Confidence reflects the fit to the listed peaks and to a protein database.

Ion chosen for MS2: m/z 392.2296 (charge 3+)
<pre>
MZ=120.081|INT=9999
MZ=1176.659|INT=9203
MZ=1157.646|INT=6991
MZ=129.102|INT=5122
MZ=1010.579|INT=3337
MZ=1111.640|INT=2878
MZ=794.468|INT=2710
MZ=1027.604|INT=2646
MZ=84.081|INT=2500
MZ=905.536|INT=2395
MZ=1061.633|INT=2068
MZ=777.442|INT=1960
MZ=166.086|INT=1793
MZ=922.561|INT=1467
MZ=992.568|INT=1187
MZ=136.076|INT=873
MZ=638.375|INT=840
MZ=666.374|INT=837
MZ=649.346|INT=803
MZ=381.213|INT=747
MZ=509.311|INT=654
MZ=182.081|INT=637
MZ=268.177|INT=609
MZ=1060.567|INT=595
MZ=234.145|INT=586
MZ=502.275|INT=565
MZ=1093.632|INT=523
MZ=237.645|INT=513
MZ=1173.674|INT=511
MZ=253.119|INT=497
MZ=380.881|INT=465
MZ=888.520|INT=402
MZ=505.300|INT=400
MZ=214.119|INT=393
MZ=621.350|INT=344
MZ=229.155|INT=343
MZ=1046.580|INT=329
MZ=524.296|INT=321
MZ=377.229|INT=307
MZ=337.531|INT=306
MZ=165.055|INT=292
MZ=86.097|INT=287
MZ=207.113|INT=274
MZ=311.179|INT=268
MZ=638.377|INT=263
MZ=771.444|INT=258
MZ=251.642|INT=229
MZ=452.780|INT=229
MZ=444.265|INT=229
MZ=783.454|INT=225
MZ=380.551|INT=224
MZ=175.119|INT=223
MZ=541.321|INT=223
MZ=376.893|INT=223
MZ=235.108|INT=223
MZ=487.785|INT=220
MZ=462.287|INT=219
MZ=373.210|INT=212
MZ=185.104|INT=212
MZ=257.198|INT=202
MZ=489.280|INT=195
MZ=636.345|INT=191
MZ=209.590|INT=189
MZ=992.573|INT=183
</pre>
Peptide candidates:
* KRFSFKKSF (99%)
Chemical formula: C57H87N15O12
Theoretical neutral mass: 1173.6659 Da
Share of listed intensity explained: 40%
Protein: Myristoylated alanine-rich C-kinase substrate (MARCKS, P29966)
Residues: 156-164
Taxon: Homo sapiens
Precursor neutral mass: 1173.667 Da
Residues whose order the peaks leave open: R2-F5
Peak assignments: 84.08 [Imm-K-NH3], 120.08 [Imm-F], 166.09 [y1], 235.11 [y2-H2O], 251.64 [b4-NH3(2+)], 253.12 [y2], 268.18 [b2-NH3], 381.21 [y3], 452.78 [b7-H2O(2+)], 502.28 [b4-NH3], 505.30 [b8(2+)], 509.31 [y4], 638.38 [a5], 649.35 [b5-NH3], 666.37 [b5], 777.44 [b6-NH3], 794.47 [b6], 905.54 [b7-NH3], 922.56 [b7], 992.57 [b8-NH3], 1046.58 [y8]

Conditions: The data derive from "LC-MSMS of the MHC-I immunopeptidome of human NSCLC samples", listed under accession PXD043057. The sample comes from Homo sapiens. Sample details: material: lung tumor tissue; clinical group: non-small cell lung carcinoma; extract: MHC class I immunoprecipitation (W6/32), eluted peptides. The peptides were measured without protease digestion. Tandem mass spectra were obtained on orbitrap.